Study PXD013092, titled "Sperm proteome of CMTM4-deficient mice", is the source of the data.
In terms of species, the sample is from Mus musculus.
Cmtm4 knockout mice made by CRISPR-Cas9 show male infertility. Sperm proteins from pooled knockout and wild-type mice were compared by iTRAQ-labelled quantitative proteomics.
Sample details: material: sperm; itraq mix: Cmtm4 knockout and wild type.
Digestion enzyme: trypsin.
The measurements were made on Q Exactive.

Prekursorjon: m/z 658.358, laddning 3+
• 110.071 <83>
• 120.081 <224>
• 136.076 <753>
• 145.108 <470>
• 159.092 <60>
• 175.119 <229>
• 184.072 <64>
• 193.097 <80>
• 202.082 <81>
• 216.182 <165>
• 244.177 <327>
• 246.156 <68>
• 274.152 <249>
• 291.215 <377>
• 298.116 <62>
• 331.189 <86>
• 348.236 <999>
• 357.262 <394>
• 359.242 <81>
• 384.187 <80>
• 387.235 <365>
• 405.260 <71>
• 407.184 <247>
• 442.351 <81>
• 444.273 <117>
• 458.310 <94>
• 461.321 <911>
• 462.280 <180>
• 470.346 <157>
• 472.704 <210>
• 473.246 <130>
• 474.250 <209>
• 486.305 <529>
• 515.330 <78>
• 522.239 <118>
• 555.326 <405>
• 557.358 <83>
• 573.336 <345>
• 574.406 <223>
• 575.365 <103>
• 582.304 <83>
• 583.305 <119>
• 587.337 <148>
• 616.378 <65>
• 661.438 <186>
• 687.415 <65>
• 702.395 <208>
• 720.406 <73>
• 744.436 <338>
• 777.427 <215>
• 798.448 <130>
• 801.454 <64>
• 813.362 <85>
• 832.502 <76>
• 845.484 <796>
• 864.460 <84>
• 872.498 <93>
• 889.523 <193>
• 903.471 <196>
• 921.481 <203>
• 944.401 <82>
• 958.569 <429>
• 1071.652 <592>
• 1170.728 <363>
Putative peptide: [+144.1021]-EIVSFGSGYGGNSLLGK[+144.1021]
Confidence in the match: almost certain, 99%
PTMs: an iTRAQ 4-plex tag on the N-terminus and an iTRAQ 4-plex tag on K17
Formula: C83[13C]6H141N21[15N]2O27
Theoretical neutral mass: 1972.0509 Da
Explained intensity: 54%
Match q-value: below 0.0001
From protein: Phosphoenolpyruvate carboxykinase [GTP], mitochondrial (Pck2, Q8BH04)
Residues: 245-261
Protein's organism: Mus musculus
Residues the ladder does not order: G11-N12
Fragment matches:
291.22	y1
348.24	y2
461.32	y3
574.41	y4
661.44	y5
832.50	y7
889.52	y8
274.15	b1
387.24	b2
486.31	b3
573.34	b4
720.41	b5
777.43	b6
864.46	b7
921.48	b8
872.50	y8-NH3
555.33	b4-H2O
702.40	b5-H2O
903.47	b8-H2O
246.16	a1
359.24	a2
458.31	a3
184.07	int(NS-H2O)
202.08	int(NS)
120.08	immonium F
136.08	immonium Y
145.11	whole tag